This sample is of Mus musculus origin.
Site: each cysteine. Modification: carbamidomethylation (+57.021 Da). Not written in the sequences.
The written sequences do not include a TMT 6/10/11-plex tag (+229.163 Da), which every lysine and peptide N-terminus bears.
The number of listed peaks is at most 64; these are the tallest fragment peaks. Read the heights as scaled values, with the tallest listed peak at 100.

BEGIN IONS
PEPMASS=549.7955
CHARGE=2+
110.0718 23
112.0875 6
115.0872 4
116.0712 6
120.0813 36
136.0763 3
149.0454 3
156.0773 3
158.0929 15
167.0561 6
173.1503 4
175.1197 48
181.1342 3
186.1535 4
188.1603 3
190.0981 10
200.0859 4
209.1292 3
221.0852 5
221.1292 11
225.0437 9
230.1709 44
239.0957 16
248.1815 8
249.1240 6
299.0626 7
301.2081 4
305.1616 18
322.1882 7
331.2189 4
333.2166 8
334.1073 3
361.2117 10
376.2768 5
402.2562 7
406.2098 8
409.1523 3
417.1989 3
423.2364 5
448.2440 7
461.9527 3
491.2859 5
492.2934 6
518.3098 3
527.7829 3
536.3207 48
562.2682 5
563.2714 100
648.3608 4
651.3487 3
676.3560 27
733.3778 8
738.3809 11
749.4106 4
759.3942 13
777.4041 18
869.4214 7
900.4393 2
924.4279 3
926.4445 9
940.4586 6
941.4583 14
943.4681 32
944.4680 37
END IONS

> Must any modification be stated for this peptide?
Yes, it bears deamidation on N3.

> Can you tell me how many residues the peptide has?
Peptide length = 7 residues.

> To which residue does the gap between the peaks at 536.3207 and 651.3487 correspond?
It works out to 115.0280, which fits asparagine (N) with deamidation (residue mass 115.0269).

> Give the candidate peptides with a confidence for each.
- MSN(deam)ITFR (confidence 0.99)

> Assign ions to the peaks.
112.0875	Imm-R-NH3
120.0813	Imm-F
158.0929	y1-NH3+
175.1197	y1+
221.1292	internal-TF-CO
230.1709	cleaved tag
249.1240	internal-TF
305.1616	y2-NH3+
322.1882	y2+
333.2166	a1+
361.2117	b1+
406.2098	y3-NH3+
417.1989	internal-SN(deam)IT
423.2364	y3+
448.2440	b2+
518.3098	y4-H2O+
536.3207	y4+
563.2714	b3+
648.3608	a4+
651.3487	y5+
676.3560	b4+
738.3809	y6+
749.4106	a5+
759.3942	b5-H2O+
777.4041	b5+

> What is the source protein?
Prenylcysteine oxidase 1 (Pcyox1, Q9CQF9), residues 321 to 327.

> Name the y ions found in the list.
y1, y2, y3, y4, y5 and y6.

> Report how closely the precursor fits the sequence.
The error is +2.0 ppm, given a calculated m/z of 549.7944.